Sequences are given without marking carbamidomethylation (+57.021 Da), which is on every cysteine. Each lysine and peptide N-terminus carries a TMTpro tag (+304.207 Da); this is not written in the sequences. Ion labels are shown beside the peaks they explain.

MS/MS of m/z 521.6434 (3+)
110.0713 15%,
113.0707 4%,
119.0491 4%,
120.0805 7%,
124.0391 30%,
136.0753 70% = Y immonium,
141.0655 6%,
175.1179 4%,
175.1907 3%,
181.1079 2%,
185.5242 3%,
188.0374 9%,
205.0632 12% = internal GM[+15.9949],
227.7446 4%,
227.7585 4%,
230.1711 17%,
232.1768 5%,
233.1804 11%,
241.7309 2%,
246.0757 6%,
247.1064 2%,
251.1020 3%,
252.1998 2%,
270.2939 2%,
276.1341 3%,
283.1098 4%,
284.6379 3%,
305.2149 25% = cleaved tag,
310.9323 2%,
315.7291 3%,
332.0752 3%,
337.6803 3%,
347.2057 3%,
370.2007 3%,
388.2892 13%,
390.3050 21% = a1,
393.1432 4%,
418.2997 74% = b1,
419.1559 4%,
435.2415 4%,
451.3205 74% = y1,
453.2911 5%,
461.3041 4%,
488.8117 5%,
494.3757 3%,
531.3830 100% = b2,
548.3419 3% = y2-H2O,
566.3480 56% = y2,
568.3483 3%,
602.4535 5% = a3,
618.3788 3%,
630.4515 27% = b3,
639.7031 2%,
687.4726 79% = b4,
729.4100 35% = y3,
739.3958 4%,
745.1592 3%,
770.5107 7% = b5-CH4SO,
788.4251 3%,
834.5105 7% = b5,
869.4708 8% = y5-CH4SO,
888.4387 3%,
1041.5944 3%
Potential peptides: {"ILVGM[+15.9949]YDK": "99%"}
Molecular formula: C59[13C]14H121N11[15N]4O19S
Intensity explained: 72%
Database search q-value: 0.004
From protein: Breast cancer anti-estrogen resistance protein 1 (BCAR1, P56945)
Observed mass: 1561.908 Da

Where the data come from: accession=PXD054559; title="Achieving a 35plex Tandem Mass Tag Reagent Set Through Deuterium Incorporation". Biological source: Homo sapiens. Recorded for this sample: material: cells. enzyme=trypsin. The experiment used HCD for fragmentation.